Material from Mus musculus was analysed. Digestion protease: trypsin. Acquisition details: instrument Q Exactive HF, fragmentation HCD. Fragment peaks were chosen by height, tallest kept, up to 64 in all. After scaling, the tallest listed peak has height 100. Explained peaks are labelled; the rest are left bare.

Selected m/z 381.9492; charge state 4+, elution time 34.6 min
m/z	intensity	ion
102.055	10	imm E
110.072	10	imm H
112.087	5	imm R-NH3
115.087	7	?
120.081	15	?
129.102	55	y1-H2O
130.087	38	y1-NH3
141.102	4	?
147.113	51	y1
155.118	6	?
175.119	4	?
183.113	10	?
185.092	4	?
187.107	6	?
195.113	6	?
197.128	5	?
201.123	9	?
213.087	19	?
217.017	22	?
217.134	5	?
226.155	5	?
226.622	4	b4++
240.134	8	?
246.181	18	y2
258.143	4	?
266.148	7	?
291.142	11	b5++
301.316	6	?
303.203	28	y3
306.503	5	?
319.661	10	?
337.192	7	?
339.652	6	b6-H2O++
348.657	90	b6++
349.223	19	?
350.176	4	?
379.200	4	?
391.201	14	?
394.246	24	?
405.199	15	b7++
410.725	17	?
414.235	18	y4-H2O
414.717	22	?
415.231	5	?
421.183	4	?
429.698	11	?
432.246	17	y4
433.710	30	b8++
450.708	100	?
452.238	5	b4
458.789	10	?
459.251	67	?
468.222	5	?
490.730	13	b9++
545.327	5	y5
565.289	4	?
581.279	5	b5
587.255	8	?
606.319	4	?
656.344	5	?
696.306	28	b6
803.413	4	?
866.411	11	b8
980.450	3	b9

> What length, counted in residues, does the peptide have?
Number of residues: 14.

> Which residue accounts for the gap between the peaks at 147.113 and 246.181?
The match is valine (V): gap 99.068, residue mass 99.068.

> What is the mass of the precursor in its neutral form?
1523.768 Da, obtained as 4 × (m/z − 1.00728).

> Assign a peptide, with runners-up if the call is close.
{"RSHAEDLGNLEGVK": "99%"}

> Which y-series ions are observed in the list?
y1, y2, y3, y4 and y5.

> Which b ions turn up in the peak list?
b4, b5, b6, b7, b8 and b9.

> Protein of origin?
Band 3 anion transport protein (Slc4a1, P04919), residues 175 to 188.